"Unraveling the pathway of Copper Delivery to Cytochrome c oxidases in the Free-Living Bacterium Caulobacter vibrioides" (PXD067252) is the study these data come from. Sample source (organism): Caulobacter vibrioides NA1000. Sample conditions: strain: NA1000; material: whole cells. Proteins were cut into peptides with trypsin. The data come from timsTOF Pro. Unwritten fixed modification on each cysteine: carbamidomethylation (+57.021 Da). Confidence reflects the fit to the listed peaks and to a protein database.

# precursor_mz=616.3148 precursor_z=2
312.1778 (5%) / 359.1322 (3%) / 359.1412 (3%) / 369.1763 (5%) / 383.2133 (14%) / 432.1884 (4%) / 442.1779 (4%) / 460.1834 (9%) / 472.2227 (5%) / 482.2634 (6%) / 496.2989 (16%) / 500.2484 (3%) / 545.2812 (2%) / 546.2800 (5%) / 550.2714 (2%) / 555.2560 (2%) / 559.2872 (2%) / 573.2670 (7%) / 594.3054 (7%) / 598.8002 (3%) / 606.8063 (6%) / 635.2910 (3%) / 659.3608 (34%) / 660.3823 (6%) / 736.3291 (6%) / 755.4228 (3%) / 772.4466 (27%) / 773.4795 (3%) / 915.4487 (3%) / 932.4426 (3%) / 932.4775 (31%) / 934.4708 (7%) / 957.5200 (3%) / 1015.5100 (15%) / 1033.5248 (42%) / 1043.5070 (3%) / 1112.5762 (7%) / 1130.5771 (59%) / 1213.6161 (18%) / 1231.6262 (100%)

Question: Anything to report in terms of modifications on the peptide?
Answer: Nope.

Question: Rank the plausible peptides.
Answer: TPTCIYLAHR
Estimated probability: 99%

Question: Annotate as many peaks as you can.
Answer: 312.1778 is y2, 383.2133 is y3, 496.2989 is y4, 659.3608 is y5, 772.4466 is y6, 932.4775 is y7, 1033.5248 is y8, 1130.5771 is y9, 460.1834 is b4, 573.2670 is b5, 736.3291 is b6, 755.4228 is y6-NH3, 915.4487 is y7-NH3, 1015.5100 is y8-H2O, 1112.5762 is y9-H2O, 442.1779 is b4-H2O, 555.2560 is b5-H2O, 432.1884 is a4, 1231.6262 is precursor, 359.1412 is internal PTC, 472.2227 is internal PTCI, 550.2714 is internal CIYL

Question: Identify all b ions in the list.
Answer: b4, b5 and b6.

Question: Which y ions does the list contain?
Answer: y2, y3, y4, y5, y6, y7, y8 and y9.

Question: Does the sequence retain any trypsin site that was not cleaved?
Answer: None.